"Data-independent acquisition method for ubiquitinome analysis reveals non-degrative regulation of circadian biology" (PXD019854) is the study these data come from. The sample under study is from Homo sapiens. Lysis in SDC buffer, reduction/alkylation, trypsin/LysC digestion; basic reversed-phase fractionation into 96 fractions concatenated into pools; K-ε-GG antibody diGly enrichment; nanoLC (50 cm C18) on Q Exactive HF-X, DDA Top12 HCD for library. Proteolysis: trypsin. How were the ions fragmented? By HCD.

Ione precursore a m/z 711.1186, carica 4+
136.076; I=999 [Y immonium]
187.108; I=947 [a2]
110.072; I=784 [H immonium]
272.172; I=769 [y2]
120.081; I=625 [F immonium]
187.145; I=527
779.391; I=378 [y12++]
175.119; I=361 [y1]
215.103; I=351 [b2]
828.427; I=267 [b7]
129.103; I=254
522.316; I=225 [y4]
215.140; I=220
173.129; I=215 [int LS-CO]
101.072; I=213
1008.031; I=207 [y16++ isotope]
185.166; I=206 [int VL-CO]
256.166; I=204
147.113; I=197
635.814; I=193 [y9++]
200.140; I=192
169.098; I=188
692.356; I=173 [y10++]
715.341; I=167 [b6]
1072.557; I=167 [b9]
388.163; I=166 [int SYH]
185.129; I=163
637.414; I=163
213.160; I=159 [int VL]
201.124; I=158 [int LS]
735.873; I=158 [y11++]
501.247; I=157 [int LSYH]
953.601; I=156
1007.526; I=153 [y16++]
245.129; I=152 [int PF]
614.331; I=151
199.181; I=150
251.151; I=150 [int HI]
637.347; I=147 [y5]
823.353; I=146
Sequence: DVLSYHIPFLVSSIEDFK(gg)DHIPR
How sure: firm
PTMs: a diglycine remnant of ubiquitin on K18
Molecular formula: C131H197N33O38
Calculated monoisotopic mass: 2840.4497 Da
Precursor error: -1.6 ppm
Share of listed intensity explained: 74%
Cleavages seen: 12 of 22
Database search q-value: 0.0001
Neutral mass: 2840.445 Da
Residues the ladder does not order: D1-V2, L3-H6, P8-F9, L10-V11, E15-K18, H20-I21